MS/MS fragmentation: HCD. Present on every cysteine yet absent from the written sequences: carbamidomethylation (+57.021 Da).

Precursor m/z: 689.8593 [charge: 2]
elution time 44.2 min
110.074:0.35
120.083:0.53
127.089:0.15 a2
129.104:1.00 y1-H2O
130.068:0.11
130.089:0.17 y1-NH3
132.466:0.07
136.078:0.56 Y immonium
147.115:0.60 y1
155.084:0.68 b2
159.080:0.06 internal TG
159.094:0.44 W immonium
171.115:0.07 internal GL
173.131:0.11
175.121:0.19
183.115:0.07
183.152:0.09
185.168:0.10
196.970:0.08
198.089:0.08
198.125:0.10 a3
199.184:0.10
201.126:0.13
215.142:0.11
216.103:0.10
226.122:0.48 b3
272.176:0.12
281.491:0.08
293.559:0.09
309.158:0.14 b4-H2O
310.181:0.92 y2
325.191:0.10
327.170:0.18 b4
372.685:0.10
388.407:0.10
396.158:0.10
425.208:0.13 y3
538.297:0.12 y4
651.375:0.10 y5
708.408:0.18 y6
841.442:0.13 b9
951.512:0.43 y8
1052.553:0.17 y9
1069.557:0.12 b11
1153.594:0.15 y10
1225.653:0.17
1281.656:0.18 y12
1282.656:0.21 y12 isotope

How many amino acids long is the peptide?
Number of residues: 13.

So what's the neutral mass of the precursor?
Mass (neutral) 1377.704 Da, computed as (m/z − 1.00728) × 2.

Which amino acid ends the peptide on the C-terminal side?
It is lysine (K).

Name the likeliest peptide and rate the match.
PGATTGWGLLDYK, probability 0.99

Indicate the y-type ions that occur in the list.
y1, y2, y3, y4, y5, y6, y8, y9, y10 and y12.

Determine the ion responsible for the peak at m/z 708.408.
Ion y6 is the peak at m/z 708.408: the last 6 residues (GLLDYK), charge 1+.

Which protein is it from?
P2X purinoceptor 6 (P2RX6, O15547), residues 14 to 26.

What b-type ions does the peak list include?
b2, b3, b4, b9 and b11.